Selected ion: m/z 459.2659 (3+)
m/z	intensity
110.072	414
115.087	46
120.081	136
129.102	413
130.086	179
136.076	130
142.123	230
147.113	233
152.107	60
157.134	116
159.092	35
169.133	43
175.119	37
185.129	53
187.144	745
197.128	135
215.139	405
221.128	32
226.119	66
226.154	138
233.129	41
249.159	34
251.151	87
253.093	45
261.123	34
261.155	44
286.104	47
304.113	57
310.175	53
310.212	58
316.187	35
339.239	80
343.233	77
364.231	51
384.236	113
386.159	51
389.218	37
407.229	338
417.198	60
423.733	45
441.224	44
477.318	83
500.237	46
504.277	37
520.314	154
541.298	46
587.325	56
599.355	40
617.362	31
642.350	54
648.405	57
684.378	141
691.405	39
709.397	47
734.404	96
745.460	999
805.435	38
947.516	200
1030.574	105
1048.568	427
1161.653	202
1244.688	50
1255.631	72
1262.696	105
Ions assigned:
mz,ion
129.102,y1-H2O
130.086,y1-NH3
136.076,Imm-Y
147.113,y1
187.144,a2
197.128,b2-H2O
215.139,b2
226.154,internal PK
233.129,internal PY-CO
261.123,internal PY
286.104,internal TSD-H2O
304.113,internal TSD
310.175,y2
310.212,b3-H2O
316.187,internal TLT
339.239,internal PKL
389.218,y3-H2O
407.229,y3
417.198,internal LTSD
520.314,y4
599.355,internal PKLPY
648.405,y5
745.460,y6
947.516,y8
1048.568,y9
1161.653,y10
1244.688,y11-H2O
1262.696,y11
Possible identities:
- ITLTSDPKLPYK 99%
Modifications: none | Calculated monoisotopic mass: 1374.7759 Da | Precursor error: +0.0 ppm | Intensity explained: 66% | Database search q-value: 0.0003 | Protein's organism: Nematostella vectensis | Residues the ladder does not order: S5-D6

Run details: The sample derives from Nematostella vectensis. Proteolysis was carried out with trypsin. Acquisition instrument: Q Exactive. These are deconvoluted peaks, so an ion of higher charge, the precursor included, can appear at its 1+ m/z.